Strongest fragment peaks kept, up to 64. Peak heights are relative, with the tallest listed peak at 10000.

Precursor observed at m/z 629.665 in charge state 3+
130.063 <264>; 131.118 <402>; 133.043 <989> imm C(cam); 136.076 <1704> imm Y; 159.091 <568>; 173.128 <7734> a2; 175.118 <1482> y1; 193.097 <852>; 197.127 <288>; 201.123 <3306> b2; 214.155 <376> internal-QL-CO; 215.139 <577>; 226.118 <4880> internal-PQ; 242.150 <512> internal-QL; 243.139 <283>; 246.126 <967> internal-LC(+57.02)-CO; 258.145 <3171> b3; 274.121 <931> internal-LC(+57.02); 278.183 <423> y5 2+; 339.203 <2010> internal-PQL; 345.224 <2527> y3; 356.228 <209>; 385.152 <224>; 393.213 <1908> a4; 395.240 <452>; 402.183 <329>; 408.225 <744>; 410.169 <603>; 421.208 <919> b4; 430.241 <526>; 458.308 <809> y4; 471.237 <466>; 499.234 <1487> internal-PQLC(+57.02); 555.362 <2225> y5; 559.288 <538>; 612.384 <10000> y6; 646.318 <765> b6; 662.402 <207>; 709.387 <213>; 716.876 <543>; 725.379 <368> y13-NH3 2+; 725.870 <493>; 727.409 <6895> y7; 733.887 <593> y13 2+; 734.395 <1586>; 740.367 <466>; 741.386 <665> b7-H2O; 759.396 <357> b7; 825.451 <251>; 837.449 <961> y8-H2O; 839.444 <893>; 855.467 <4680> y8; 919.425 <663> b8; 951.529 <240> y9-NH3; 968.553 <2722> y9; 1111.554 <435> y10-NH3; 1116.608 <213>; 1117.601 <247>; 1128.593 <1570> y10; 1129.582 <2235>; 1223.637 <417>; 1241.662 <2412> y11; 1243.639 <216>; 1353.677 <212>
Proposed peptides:
#1 SIGYPQLC(+57.02)LQDGPLGIR [very strong, 99%]
Modified residues: carbamidomethylation on C8; Formula: C83H135N23O25S; Backbone bonds with an ion: 13 of 16; Taxon: Sordaria macrospora; Neutral mass: 1885.973 Da; Order taken from the database: S1-I2, P5-Q6, G15-I16

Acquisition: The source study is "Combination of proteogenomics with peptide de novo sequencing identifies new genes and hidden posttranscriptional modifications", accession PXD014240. The sample material stems from Sordaria macrospora. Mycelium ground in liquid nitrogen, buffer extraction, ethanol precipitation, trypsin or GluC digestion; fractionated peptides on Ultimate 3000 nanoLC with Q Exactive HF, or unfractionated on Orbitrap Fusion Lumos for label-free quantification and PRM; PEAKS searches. The sample: strain: R19027 (wild type); genotype: wild type; genome: PRJNA391581; material: mycelium; time: 7 days; medium: BMM liquid medium; method: trypsin digestion, pH 8. Peptides were generated by digestion with trypsin.